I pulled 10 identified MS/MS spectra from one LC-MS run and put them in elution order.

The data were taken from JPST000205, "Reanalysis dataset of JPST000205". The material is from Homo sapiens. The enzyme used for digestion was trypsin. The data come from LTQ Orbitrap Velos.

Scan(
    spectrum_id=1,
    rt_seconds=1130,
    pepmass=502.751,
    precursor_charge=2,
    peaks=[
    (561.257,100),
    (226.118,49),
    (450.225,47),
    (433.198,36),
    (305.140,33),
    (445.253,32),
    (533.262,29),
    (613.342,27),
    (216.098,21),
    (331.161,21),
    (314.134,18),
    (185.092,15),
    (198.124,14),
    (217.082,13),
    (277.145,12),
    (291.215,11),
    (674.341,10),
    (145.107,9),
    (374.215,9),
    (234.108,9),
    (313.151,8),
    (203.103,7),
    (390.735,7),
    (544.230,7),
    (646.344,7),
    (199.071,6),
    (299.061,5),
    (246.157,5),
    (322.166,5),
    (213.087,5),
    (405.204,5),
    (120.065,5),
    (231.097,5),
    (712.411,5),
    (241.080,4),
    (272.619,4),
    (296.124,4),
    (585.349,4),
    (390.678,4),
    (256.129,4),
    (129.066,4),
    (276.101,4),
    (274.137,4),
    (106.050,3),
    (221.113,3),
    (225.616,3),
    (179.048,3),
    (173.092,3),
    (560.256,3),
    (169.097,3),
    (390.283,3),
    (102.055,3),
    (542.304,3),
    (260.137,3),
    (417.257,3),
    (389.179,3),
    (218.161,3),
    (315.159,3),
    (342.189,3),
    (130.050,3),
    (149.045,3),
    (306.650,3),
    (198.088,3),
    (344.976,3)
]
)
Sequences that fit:
1. (itraq4)-C(cam)QQIPQS - 0.99
PTMs: an iTRAQ 4-plex tag on the N-terminus and carbamidomethylation on C1 | Order not shown by the fragments: none
Peak identities: 106.050 y1; 198.124 internal PQ-CO; 216.098 y2-H2O; 217.082 y2-NH3; 226.118 internal PQ; 234.108 y2; 277.145 a1; 305.140 b1; 313.151 y3-H2O; 314.134 y3-NH3; 331.161 y3; 405.204 a2; 433.198 b2; 533.262 a3; 544.230 b3-NH3; 561.257 b3; 646.344 a4; 674.341 b4

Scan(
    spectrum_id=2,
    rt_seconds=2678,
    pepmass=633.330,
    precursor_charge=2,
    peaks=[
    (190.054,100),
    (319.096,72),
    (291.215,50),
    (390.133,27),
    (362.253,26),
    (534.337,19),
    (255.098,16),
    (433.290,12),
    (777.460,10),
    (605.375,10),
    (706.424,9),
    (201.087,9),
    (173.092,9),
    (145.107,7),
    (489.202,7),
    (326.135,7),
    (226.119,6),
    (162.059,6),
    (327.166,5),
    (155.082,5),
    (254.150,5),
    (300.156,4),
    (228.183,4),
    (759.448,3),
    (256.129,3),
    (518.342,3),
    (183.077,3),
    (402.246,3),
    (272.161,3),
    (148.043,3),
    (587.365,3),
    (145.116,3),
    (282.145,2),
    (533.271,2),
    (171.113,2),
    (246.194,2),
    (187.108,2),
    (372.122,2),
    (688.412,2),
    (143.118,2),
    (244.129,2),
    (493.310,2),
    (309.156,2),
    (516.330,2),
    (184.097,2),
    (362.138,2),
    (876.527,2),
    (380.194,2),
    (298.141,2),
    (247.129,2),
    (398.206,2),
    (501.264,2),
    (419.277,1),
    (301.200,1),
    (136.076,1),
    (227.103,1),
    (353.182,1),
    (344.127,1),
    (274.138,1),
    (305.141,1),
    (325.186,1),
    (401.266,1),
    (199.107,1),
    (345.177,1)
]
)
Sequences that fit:
1. (ac)-M(ox)EAVATATAAK(itraq4) - 0.99
PTMs: acetylation on the N-terminus, oxidation on M1 and an iTRAQ 4-plex tag on K11 | Order not shown by the fragments: none
Peak identities: 143.118 internal AV-CO; 155.082 internal AT-H2O; 162.059 a1; 171.113 internal AV; 173.092 internal AT; 183.077 internal EA-H2O; 190.054 b1; 201.087 internal EA; 226.119 internal ATA-H2O; 244.129 internal ATA; 254.150 internal VAT-H2O; 255.098 b2-CH4SO; 256.129 internal TAT-H2O; 272.161 internal VAT; 274.138 internal TAT; 282.145 internal EAV-H2O; 291.215 y1; 300.156 internal EAV; 319.096 b2; 326.135 b3-CH4SO; 345.177 internal ATAT; 362.138 a3; 362.253 y2; 372.122 b3-H2O; 390.133 b3; 433.290 y3; 489.202 b4; 516.330 y4-H2O; 534.337 y4; 587.365 y5-H2O; 605.375 y5; 688.412 y6-H2O; 706.424 y6; 759.448 y7-H2O; 777.460 y7; 876.527 y8

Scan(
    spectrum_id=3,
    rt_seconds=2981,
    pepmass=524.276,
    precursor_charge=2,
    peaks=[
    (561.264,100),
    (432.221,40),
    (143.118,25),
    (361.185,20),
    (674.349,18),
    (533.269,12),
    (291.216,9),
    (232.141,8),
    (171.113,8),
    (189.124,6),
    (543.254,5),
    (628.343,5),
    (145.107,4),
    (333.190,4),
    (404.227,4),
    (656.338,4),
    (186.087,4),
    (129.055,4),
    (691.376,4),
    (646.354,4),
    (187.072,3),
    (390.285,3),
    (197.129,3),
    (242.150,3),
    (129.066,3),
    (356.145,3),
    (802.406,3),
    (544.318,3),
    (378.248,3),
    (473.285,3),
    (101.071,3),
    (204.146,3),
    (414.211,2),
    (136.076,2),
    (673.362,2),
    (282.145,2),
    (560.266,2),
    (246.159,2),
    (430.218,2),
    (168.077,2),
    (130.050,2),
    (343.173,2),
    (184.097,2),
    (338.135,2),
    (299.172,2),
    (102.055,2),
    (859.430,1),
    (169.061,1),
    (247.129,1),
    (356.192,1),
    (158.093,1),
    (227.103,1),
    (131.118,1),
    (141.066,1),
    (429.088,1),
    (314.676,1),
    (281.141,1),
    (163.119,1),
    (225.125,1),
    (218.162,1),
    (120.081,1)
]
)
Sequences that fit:
1. (itraq4)-SEAELQGLG - 0.99
PTMs: an iTRAQ 4-plex tag on the N-terminus | Order not shown by the fragments: L8-G9
Peak identities: 101.071 imm Q; 102.055 imm E; 158.093 internal QG-CO; 171.113 y2-H2O; 186.087 internal QG; 189.124 y2; 204.146 a1; 232.141 b1; 242.150 internal LQ; 299.172 internal LQG; 333.190 a2; 343.173 b2-H2O; 356.192 y4-H2O; 361.185 b2; 404.227 a3; 414.211 b3-H2O; 432.221 b3; 533.269 a4; 543.254 b4-H2O; 561.264 b4; 646.354 a5; 656.338 b5-H2O; 674.349 b5; 802.406 b6; 859.430 b7

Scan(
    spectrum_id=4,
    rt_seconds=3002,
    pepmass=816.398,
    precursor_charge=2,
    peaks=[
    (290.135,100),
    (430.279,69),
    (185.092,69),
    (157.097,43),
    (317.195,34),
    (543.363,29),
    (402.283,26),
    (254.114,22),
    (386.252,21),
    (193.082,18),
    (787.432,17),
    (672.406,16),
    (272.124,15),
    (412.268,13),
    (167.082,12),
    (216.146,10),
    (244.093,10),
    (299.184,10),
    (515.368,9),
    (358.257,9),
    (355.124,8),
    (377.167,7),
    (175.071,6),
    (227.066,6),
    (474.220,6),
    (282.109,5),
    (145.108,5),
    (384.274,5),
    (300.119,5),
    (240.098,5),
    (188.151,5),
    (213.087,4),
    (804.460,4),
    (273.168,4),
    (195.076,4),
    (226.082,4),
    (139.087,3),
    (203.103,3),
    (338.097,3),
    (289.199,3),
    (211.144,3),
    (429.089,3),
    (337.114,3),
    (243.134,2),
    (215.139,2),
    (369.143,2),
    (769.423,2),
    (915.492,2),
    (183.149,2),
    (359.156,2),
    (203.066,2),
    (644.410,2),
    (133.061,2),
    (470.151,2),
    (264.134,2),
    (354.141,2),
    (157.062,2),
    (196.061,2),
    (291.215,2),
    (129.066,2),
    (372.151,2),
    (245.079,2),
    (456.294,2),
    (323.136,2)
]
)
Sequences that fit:
1. (itraq4)-ATLLEDQQDPSPSS - 0.99
PTMs: an iTRAQ 4-plex tag on the N-terminus | Order not shown by the fragments: Q8-D9
Peak identities: 145.108 intact tag; 157.097 internal PS-CO; 167.082 internal PS-H2O; 175.071 y2-H2O; 185.092 internal PS; 188.151 a1; 193.082 y2; 213.087 internal DP; 215.139 internal TL; 216.146 b1; 227.066 internal ED-H2O; 243.134 internal LE; 244.093 internal DQ; 245.079 internal ED; 272.124 y3-H2O; 282.109 internal DPS-H2O; 289.199 a2; 290.135 y3; 299.184 b2-H2O; 300.119 internal DPS; 317.195 b2; 359.156 y4-H2O; 372.151 internal DQQ; 377.167 y4; 402.283 a3; 412.268 b3-H2O; 430.279 b3; 474.220 y5; 515.368 a4; 543.363 b4; 644.410 a5; 672.406 b5; 769.423 b6-H2O; 787.432 b6; 915.492 b7

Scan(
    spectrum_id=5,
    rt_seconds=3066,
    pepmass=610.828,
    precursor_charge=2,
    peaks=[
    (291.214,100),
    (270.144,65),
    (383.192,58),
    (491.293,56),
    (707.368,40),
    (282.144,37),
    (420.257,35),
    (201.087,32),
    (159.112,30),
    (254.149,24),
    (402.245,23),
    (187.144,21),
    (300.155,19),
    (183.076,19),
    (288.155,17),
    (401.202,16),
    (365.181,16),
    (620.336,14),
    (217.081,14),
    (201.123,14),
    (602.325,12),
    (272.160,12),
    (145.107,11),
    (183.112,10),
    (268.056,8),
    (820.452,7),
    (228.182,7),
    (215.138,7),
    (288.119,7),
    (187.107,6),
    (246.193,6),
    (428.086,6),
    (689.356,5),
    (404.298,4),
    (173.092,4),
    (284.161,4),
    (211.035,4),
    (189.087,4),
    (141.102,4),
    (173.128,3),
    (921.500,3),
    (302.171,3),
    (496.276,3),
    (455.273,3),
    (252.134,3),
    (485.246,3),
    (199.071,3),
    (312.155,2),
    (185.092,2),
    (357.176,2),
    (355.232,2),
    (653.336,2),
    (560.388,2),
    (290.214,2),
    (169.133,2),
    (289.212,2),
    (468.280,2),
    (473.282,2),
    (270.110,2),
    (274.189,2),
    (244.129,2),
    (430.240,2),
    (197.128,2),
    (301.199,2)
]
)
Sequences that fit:
1. (ac)-ASVTLSEAEK(itraq4) - 0.99
PTMs: acetylation on the N-terminus and an iTRAQ 4-plex tag on K10 | Order not shown by the fragments: A1-S2
Peak identities: 145.107 intact tag; 159.112 internal SV-CO; 173.092 a2; 173.128 internal VT-CO; 183.076 b2-H2O; 183.112 internal VT-H2O; 187.107 internal SV; 187.144 internal TL-CO; 189.087 internal SE-CO; 197.128 internal TL-H2O; 199.071 internal SE-H2O; 201.087 b2; 201.123 internal VT; 215.138 internal TL; 217.081 internal SE; 270.110 internal SEA-H2O; 270.144 internal SVT-H2O; 272.160 a3; 274.189 y1-NH3; 282.144 b3-H2O; 284.161 internal TLS-H2O; 288.119 internal SEA; 288.155 internal SVT; 291.214 y1; 300.155 b3; 302.171 internal TLS; 383.192 b4-H2O; 401.202 b4; 402.245 y2-H2O; 420.257 y2; 473.282 y3-H2O; 491.293 y3; 496.276 b5-H2O; 602.325 y4-H2O; 620.336 y4; 689.356 y5-H2O; 707.368 y5; 820.452 y6; 921.500 y7

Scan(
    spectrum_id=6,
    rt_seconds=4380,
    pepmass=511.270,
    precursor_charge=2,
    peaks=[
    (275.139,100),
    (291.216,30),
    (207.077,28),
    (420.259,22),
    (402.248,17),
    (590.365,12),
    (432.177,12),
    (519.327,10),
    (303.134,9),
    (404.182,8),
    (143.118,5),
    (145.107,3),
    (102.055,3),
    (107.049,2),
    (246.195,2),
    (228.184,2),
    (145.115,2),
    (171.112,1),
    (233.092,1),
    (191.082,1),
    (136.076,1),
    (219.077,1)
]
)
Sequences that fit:
1. (ac)-M(ox)LEAIDK(itraq4) - 0.90
PTMs: acetylation on the N-terminus, oxidation on M1 and an iTRAQ 4-plex tag on K7 | Order not shown by the fragments: M1-L2, I5-D6
Peak identities: 102.055 imm E; 275.139 a2; 291.216 y1; 303.134 b2; 404.182 a3; 432.177 b3; 519.327 y3; 590.365 y4

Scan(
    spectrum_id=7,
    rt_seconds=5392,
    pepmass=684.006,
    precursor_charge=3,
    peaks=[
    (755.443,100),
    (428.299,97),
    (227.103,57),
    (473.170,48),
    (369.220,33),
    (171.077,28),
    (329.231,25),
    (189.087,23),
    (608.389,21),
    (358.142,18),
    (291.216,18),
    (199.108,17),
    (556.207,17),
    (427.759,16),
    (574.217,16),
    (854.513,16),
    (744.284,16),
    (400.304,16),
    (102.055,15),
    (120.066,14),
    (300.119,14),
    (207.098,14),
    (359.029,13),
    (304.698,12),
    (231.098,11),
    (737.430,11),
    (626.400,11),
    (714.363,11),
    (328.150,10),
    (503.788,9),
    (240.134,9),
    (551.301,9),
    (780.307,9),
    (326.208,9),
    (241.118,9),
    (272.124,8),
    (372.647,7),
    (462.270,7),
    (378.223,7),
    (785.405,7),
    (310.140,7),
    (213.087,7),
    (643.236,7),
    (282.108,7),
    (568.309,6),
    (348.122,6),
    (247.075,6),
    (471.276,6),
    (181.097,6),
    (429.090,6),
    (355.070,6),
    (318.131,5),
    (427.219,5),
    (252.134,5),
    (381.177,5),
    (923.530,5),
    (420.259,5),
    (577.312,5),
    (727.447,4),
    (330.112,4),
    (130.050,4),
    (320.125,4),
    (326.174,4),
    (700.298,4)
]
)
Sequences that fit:
1. (itraq4)-LAVPTEVSTEVPEMDTST - 0.90
PTMs: an iTRAQ 4-plex tag on the N-terminus | Order not shown by the fragments: L1-A2, P4-T5, S8-V11, P12-T16
Peak identities: 102.055 y1-H2O; 120.066 y1; 181.097 internal PT-H2O; 189.087 y2-H2O; 199.108 internal PT; 207.098 y2; 213.087 internal TE-H2O; 227.103 internal PE; 231.098 internal TE; 247.075 internal MD; 300.119 internal STE-H2O; 310.140 internal PTE-H2O; 318.131 internal STE; 328.150 internal PTE; 329.231 b2; 330.112 internal MDT-H2O; 348.122 internal MDT; 358.142 internal PEM; 400.304 a3; 427.219 internal VPTE; 428.299 b3; 473.170 internal PEMD; 574.217 internal PEMDT; 608.389 b5-H2O; 626.400 b5; 727.447 a6; 737.430 b6-H2O; 755.443 b6; 780.307 y7; 854.513 b7; 923.530 b8-H2O

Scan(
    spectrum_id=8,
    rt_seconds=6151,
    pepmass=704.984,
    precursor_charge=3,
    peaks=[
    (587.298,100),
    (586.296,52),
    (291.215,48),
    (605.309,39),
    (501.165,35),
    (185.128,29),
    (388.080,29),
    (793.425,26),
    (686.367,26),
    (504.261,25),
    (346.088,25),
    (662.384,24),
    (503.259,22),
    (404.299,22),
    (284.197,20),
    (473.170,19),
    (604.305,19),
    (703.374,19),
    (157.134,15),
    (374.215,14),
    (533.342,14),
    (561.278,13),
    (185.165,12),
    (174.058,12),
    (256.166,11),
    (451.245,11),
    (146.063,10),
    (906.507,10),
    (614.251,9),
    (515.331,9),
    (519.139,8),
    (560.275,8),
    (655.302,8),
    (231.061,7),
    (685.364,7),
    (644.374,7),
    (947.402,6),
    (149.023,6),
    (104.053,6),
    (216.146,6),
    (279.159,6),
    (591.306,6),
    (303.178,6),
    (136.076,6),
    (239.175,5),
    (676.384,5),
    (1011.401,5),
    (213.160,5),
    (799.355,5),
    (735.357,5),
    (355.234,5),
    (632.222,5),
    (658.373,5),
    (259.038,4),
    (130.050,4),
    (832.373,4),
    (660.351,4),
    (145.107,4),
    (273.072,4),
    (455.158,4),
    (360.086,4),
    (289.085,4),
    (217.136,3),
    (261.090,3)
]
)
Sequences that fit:
1. (ac)-MDDDIAALVVDNGSGM(ox)C(cam)K(itraq4) - 0.90
PTMs: acetylation on the N-terminus, oxidation on M16, carbamidomethylation on C17 and an iTRAQ 4-plex tag on K18 | Order not shown by the fragments: A6-N12, G13-S14, G15-M16
Peak identities: 104.053 imm M; 146.063 a1; 174.058 b1; 261.090 a2; 289.085 b2; 291.215 y1; 451.245 y2; 519.139 b4; 591.306 y4-CH4SO; 632.222 b5; 655.302 y4; 735.357 y6-CH4SO; 799.355 y6; 1011.401 y8-NH3

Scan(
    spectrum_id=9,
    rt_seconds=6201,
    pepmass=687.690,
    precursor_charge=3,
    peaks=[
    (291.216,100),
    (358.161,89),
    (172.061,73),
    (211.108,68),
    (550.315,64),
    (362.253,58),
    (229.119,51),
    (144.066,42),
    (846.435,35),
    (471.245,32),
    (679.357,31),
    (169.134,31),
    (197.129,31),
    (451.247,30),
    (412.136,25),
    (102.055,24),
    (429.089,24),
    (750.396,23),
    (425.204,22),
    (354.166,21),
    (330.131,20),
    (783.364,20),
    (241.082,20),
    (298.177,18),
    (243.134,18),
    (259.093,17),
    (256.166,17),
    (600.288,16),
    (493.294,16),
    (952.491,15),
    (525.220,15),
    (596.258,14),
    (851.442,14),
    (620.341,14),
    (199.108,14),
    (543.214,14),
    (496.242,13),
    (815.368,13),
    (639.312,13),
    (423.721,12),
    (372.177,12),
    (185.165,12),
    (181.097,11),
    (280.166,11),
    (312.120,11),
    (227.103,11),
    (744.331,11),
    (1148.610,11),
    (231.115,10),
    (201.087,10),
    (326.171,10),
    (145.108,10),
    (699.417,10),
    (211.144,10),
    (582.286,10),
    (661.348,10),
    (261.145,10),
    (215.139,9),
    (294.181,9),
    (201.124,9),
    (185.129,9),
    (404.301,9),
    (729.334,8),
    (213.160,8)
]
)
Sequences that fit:
1. (ac)-SVELEEALPVTTAEGMAK(itraq4) - 0.99
PTMs: acetylation on the N-terminus and an iTRAQ 4-plex tag on K18 | Order not shown by the fragments: S1-V2, A7-L8, P9-V10
Peak identities: 102.055 a1; 169.134 internal PV-CO; 185.129 internal AL; 197.129 internal PV; 201.087 internal EA; 201.124 a2; 211.108 b2-H2O; 211.144 internal LP; 215.139 internal EL-CO; 229.119 b2; 241.082 internal EE-H2O; 243.134 internal EL; 259.093 internal EE; 280.166 internal PVT-H2O; 291.216 y1; 298.177 internal PVT; 312.120 internal EEA-H2O; 330.131 internal EEA; 354.166 internal ELE-H2O; 358.161 b3; 362.253 y2; 372.177 internal ELE; 471.245 b4; 493.294 y3; 550.315 y4; 600.288 b5; 661.348 y5-H2O; 679.357 y5; 729.334 b6; 750.396 y6; 851.442 y7; 952.491 y8; 1148.610 y10

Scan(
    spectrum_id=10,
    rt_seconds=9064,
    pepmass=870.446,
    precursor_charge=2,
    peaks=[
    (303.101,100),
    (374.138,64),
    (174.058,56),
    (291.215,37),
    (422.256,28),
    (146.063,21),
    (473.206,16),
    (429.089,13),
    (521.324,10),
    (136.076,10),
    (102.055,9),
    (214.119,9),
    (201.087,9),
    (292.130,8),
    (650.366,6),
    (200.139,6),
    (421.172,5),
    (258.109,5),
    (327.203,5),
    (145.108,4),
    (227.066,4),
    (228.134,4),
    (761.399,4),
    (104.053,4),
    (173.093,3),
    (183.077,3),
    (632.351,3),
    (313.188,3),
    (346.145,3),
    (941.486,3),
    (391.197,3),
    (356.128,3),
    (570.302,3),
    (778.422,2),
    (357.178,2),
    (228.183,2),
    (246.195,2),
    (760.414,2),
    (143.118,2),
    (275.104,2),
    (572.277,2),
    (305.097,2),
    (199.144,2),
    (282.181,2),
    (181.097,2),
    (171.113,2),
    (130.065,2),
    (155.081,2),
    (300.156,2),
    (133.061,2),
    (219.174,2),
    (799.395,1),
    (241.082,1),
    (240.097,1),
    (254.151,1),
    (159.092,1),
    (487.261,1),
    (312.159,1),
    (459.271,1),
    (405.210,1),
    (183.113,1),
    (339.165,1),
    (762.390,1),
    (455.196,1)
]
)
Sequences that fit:
1. (ac)-MEAVVNLYQEVMK(itraq4) - 0.99
PTMs: acetylation on the N-terminus and an iTRAQ 4-plex tag on K13 | Order not shown by the fragments: N6-L7
Peak identities: 102.055 imm E; 104.053 imm M; 136.076 imm Y; 143.118 internal AV-CO; 145.108 intact tag; 146.063 a1; 171.113 internal AV; 173.093 internal EA-CO; 174.058 b1; 183.077 internal EA-H2O; 199.144 internal VV; 200.139 internal NL-CO; 201.087 internal EA; 214.119 internal VN; 228.134 internal NL; 240.097 internal QE-H2O; 258.109 internal QE; 275.104 a2; 291.215 y1; 292.130 internal YQ; 300.156 internal EAV; 303.101 b2; 313.188 internal VVN; 327.203 internal VNL; 339.165 internal QEV-H2O; 346.145 a3; 356.128 b3-H2O; 357.178 internal QEV; 374.138 b3; 391.197 internal NLY; 421.172 internal YQE; 422.256 y2; 455.196 b4-H2O; 473.206 b4; 521.324 y3; 572.277 b5; 632.351 y4-H2O; 650.366 y4; 760.414 y5-H2O; 761.399 y5-NH3; 778.422 y5; 799.395 b7; 941.486 y6